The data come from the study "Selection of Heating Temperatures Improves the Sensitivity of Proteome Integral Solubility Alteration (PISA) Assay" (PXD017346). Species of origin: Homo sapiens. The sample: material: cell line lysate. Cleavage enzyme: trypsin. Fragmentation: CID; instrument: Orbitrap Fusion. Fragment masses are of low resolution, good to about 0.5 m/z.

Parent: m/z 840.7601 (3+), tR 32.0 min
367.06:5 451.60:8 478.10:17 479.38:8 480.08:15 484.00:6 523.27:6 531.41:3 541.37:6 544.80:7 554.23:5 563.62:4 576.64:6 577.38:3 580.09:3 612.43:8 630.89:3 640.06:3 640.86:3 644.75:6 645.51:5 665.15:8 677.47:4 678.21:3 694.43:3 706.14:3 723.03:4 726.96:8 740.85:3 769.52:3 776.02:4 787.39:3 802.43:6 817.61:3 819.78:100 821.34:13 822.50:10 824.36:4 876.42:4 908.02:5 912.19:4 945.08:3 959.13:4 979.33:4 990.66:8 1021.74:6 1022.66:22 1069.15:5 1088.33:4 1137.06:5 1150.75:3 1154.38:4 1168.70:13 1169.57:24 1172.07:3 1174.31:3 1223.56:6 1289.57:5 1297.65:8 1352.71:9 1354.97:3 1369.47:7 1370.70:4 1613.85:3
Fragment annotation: 478.10 is y4; 821.34 is y7 +DLD; 480.08 is y8++ +H; 1168.70 is y10 +PI; 1297.65 is y11 +E; 367.06 is b1 +(+229.16)-H; 665.15 is b4 +QLG; 819.78 is b6 +GP; 1223.56 is b9 +M(+15.99)WA; 612.43 is b9++; 1352.71 is b10 +E; 908.02 is b14++; 802.43 is b6-NH3
Putative peptide: (+229.16)-HQLGGPM(+15.99)WAEPIHDLDFVGR
Match confidence: 99%
Formula: C111[13C]4H171N30[15N]O31S; Calculated mass: 2519.2583 Da; Mass error: +0.1 ppm; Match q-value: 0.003; Observed mass: 2519.258 Da; Stretches of unproven order: Q2-G4, G5-P6, M7-A9, P11-I12, L15-D16, F17-R20